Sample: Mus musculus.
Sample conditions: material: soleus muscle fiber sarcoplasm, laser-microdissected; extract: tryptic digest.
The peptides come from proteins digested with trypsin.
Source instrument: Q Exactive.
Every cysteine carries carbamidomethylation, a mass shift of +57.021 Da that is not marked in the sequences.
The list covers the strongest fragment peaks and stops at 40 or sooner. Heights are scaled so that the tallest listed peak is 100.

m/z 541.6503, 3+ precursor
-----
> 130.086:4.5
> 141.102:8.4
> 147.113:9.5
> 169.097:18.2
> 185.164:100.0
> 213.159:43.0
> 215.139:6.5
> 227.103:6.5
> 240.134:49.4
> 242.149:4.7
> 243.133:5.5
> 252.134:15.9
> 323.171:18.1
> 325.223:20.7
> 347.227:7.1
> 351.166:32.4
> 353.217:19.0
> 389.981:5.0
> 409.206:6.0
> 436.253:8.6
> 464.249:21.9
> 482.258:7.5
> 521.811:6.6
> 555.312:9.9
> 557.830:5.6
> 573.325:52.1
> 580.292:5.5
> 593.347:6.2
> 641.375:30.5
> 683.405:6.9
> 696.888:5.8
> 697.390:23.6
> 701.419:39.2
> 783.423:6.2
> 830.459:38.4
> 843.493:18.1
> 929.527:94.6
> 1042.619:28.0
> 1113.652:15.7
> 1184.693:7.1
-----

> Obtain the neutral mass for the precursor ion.
1621.929 Da = 3 × (m/z − 1.00728).

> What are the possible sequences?
VLEPAAIVEKPESIK
ID confidence: 99%
Runners-up: none found

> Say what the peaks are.
- 147.113: y1
- 347.227: y3
- 573.325: y5
- 701.419: y6
- 830.459: y7
- 929.527: y8
- 1042.619: y9
- 521.811: y9^2
- 1113.652: y10
- 1184.693: y11
- 641.375: y12^2
- 213.159: b2
- 130.086: y1-17
- 555.312: y5-18
- 683.405: y6-18
- 696.888: y13-18^2
- 697.390: y13-17^2
- 185.164: a2
- 141.102: int(PA-28)
- 169.097: int(PA)
- 215.139: int(LE-28)
- 227.103: int(EP)
- 240.134: int(PAA)
- 243.133: int(LE)
- 353.217: int(PAAI)

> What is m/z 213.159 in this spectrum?
m/z 213.159, ion b2, the first 2 residues (VL), charge 1+.